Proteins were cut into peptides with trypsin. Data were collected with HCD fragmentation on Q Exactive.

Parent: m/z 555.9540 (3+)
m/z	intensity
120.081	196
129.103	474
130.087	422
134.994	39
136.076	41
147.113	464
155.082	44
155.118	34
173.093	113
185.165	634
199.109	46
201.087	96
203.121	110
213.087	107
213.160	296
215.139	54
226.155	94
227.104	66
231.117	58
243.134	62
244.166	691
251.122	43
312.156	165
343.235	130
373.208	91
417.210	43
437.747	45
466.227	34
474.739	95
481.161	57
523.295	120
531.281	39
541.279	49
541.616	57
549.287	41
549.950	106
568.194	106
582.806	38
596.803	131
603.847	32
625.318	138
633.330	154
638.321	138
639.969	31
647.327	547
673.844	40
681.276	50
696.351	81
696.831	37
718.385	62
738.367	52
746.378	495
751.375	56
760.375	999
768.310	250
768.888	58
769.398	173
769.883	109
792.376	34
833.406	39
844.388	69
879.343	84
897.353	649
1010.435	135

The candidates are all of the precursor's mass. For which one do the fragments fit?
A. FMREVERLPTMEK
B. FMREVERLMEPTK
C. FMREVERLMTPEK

FMREVERLMTPEK, choice C. Matches (b and y ions) = 7 for A, 8 for B and 10 for C.

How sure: 98%
Assignments:
immonium F: 120.08
y1-H2O: 129.10
y1-NH3: 130.09
y1: 147.11
a2: 251.12
y3: 373.21
b3-H2O: 417.21
y7++: 437.75
b7-NH3++: 466.23
b7++: 474.74
b8++: 531.28
parent-H2O+++: 549.95
b9++: 596.80
b10-H2O++: 638.32
b10++: 647.33
y6: 718.39
b12-H2O++: 751.38
b12++: 760.38
b6: 792.38